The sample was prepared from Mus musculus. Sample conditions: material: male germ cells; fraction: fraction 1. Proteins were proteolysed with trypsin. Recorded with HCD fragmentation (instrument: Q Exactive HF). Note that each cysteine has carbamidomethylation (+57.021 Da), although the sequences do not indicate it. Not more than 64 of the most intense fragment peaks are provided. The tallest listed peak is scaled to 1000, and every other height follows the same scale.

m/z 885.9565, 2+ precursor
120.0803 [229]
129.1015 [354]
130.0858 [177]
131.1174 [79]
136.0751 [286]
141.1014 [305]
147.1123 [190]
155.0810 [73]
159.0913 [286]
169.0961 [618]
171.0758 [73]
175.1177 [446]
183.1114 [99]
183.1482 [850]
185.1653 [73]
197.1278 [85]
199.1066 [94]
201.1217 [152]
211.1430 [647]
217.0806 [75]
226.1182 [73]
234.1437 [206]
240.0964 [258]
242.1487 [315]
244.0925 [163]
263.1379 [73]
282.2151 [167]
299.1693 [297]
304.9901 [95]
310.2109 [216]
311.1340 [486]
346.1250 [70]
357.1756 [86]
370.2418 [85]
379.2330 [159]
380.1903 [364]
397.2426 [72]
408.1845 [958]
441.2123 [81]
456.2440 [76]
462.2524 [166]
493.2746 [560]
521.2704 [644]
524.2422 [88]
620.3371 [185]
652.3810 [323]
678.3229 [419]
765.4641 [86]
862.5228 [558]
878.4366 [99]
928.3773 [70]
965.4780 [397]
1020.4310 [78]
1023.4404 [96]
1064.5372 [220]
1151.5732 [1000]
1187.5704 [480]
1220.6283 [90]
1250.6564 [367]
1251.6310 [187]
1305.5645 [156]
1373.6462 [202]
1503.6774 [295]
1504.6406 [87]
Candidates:
  [Gln->pyro-Glu]-QQAPLVSVSTVSEEVSK 99%
Chemical formula: C76H127N19O29 | Theoretical neutral mass: 1769.9047 Da | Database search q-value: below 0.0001 | Protein's organism: Mus musculus | Neutral mass: 1769.898 Da | Order not shown by the fragments: Q1-Q2, T10-V11, S12-E13, E14-V15
Fragment assignments: 147.1123 -> y1, 234.1437 -> y2, 462.2524 -> y4, 678.3229 -> y6, 878.4366 -> y8, 965.4780 -> y9, 1064.5372 -> y10, 1151.5732 -> y11, 1250.6564 -> y12, 240.0964 -> b2, 311.1340 -> b3, 408.1845 -> b4, 521.2704 -> b5, 620.3371 -> b6, 129.1015 -> y1-H2O, 130.0858 -> y1-NH3, 380.1903 -> a4, 493.2746 -> a5, 310.2109 -> int. PLV, 346.1250 -> int. SEE, 397.2426 -> int. PLVS
Apparently also in the isolation window: EDPAYLHYYDPAGGEDPLGAVHLR, charge 3, m/z 885.75; its peaks: 175.1177 -> y1, 652.3810 -> y6, 765.4641 -> y7, 862.5228 -> y8, 1220.6283 -> y12